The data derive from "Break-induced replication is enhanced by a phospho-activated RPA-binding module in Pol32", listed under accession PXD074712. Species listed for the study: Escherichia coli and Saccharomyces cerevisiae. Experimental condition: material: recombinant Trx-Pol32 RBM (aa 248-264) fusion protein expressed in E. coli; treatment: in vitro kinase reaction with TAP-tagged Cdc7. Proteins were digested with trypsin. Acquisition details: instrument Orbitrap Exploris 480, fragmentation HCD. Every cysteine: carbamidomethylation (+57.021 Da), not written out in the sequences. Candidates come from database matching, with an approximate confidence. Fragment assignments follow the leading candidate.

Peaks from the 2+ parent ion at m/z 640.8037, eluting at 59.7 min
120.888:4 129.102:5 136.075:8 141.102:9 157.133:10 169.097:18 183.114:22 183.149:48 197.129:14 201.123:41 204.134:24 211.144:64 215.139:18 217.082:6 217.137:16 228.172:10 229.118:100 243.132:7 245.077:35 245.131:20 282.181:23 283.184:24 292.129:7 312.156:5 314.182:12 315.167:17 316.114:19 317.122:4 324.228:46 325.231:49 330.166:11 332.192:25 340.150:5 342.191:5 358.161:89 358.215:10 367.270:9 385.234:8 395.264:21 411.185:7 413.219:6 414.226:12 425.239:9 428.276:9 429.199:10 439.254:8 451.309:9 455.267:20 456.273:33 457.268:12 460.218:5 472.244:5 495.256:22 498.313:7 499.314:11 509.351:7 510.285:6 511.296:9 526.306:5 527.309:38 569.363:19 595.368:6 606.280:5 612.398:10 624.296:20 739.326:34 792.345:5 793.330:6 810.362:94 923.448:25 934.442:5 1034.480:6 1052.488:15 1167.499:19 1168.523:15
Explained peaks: 204.134 y2+ | 332.192 y3+ | 495.256 y4+ | 624.296 y5+ | 739.326 y6+ | 810.362 y7+ | 923.448 y8+ | 1052.488 y9+ | 229.118 b2+ | 358.161 b3+ | 129.102 y1-H2O+ | 314.182 y3-H2O+ | 315.167 y3-NH3+ | 792.345 y7-H2O+ | 793.330 y7-NH3+ | 1034.480 y9-H2O+ | 340.150 b3-H2O+ | 201.123 a2+ | 330.166 a3+ | 215.139 int. EI-CO | 217.082 int. DE-CO | 243.132 int. EI | 245.077 int. DE | 292.129 int. YQ | 316.114 int. ADE | 429.199 int. DEIA | 136.075 Y immonium
Match: LDEIADEYQGK - very strong, 99%
PTMs: none
Precursor error: -0.3 ppm
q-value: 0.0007
Organism: Escherichia coli
Precursor neutral mass: 1279.593 Da
Order not fixed by the main ion series: L1-D2, G10-K11